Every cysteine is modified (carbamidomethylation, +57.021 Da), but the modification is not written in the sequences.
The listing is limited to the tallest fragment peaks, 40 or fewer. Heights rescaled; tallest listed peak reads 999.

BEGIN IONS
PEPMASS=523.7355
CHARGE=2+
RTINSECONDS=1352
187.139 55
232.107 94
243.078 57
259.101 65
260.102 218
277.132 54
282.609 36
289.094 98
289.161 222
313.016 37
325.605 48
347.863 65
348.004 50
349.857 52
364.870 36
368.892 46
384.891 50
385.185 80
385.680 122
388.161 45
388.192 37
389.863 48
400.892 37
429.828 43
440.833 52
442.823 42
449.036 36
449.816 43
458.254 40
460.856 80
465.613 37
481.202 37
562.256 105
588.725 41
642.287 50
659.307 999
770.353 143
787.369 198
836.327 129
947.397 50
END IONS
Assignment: VCQPGTDNR
Certainty: firm, 99%
Mods: only the fixed ones
Molecular formula: C40H67N15O16S
Calculated mass: 1045.4611 Da
Intensity explained: 57%
Protein: Phage particle protein (gp47, A9J7E3)
Location: 21-29
Observed mass: 1045.456 Da
Peptide ends: one end was not made by the enzyme
Residues the ladder does not order: G5-D7, N8-R9
Matched peaks: 232.107 = a2; 260.102 = b2; 289.094 = int CQ; 289.161 = y2; 385.185 = y7-H2O++; 388.161 = b3; 562.256 = y5; 642.287 = y6-NH3; 659.307 = y6; 787.369 = y7; 947.397 = y8

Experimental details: Sample organism: Pseudomonas phage LUZ19. Proteomic characterisation of purified virions of the lytic Pseudomonas aeruginosa phage LUZ19, done alongside cryo-electron microscopy of the virion structure and cryo-electron tomography of its attachment to host cells. A single sample was analysed to identify the virion proteins. Digest: trypsin. Run on impact II.